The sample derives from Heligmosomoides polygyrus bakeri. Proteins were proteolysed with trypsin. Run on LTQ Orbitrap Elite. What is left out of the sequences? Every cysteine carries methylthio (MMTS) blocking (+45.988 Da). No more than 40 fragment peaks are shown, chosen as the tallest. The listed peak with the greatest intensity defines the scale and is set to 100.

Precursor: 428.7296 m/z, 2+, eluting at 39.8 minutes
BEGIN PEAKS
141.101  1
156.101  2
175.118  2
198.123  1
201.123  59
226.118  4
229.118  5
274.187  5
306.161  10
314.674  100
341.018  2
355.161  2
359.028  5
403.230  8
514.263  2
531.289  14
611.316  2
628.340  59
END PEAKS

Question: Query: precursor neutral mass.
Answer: Neutral mass: 855.445 Da; formula: (m/z − 1.00728) × 2.

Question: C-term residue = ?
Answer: Residue: arginine (R).

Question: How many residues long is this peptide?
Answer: Its length is 7 residues.

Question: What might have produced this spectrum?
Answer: DIPQEVR (prob. 0.99)

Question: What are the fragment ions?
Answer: y1 175.118; int PQ-CO 198.123; a2 201.123; int PQ 226.118; b2 229.118; y2 274.187; y5-NH3++ 306.161; y5++ 314.674; int PQE 355.161; y3 403.230; y4-NH3 514.263; y4 531.289; y5-NH3 611.316; y5 628.340

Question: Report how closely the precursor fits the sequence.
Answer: Since the calculated m/z is 428.7298, the error works out to -0.4 ppm.

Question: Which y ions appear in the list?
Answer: y1, y2, y3, y4 and y5.